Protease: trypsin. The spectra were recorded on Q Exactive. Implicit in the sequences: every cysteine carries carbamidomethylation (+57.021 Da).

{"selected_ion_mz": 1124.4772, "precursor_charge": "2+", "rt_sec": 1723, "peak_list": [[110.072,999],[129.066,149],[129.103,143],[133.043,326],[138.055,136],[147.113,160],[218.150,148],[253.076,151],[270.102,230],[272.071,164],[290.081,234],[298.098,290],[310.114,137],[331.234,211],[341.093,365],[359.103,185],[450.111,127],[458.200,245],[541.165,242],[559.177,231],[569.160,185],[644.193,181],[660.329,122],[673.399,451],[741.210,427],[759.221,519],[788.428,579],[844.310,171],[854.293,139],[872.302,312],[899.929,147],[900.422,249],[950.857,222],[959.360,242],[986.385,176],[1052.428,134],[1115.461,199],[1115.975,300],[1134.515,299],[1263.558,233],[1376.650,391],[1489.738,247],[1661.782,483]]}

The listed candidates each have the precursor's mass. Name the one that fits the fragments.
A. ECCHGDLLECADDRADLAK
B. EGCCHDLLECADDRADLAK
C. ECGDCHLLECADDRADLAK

A, i.e. ECCHGDLLECADDRADLAK. Count of matched b and y ions: 17 for A, 13 for B and 13 for C.

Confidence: very high, 99%
Ions assigned: {"imm H": 110.072, "y7": 788.428, "b6": 759.221, "y15": 1661.782, "y6": 673.399, "b6-H2O": 741.210, "y12": 1376.650, "imm C(cam)": 133.043, "b7": 872.302, "y10": 1134.515, "internal CH": 298.098, "y13": 1489.738, "internal ADDR": 458.200, "b16^2+": 959.360, "b2": 290.081, "y11": 1263.558, "internal CH-CO": 270.102, "b16-NH3^2+": 950.857, "y3": 331.234, "precursor-H2O^2+": 1115.461, "b4-H2O": 569.160, "b5": 644.193, "a7": 844.310, "b2-H2O": 272.071, "y1": 147.113, "y2": 218.150, "y16^2+": 899.929, "y1-H2O": 129.103, "b7-H2O": 854.293, "internal HGD": 310.114, "b3": 450.111}